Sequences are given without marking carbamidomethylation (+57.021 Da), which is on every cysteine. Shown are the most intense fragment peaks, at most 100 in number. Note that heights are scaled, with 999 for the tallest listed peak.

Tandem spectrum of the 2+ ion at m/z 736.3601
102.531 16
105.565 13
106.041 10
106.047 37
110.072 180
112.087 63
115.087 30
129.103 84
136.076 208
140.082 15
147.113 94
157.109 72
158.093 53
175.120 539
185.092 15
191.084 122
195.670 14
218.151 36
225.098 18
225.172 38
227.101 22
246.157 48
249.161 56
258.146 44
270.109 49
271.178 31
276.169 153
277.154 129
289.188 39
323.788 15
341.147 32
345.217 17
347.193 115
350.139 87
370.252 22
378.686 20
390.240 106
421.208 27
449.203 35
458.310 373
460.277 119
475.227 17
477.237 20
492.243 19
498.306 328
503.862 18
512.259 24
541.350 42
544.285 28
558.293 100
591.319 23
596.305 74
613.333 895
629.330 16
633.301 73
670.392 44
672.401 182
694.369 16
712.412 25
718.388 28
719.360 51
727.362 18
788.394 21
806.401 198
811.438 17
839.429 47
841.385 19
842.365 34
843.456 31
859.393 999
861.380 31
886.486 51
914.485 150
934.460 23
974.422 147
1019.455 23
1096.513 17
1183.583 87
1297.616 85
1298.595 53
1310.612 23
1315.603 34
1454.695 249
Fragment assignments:
112.087  R-NH3 immonium
157.109  y1-H2O
158.093  y1-NH3
175.120  y1
475.227  y4
498.306  b4
596.305  b5-NH3
613.333  b5
633.301  y6
727.362  precursor-H2O^2
811.438  a7
839.429  b7
841.385  y8-H2O
842.365  y8-NH3
859.393  y8
974.422  y9
1297.616  b12
1298.595  y12-NH3
Top hit: RILDDPEASANDR
Match probability: 0.99
Chemical formula: C59H98N20O24; Calculated mass: 1470.7063 Da; Precursor mass error: -0.4 ppm; Intensity explained: 47%; Bonds covered: 5 of 12; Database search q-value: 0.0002; Protein: Fumarate hydratase class I (fumB, A0ABY3Z0A9); Position in protein: 70-82; Protein's organism: Streptomyces rimosus; Observed mass: 1470.706 Da; Order not fixed by the main ion series: R1-D4, P6-E7, A8-S9, A10-D12

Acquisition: The sample was prepared from Streptomyces rimosus subsp. rimosus. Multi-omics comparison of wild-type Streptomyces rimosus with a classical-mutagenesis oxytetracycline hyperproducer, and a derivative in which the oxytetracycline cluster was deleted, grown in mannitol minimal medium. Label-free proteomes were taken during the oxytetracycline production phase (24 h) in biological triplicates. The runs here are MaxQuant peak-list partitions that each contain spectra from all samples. Recorded for this sample: material: cells. Digestion: trypsin. Note that the instrument was Q Exactive HF. Where isotope peaks gave a fragment's charge, it was converted to its singly charged m/z.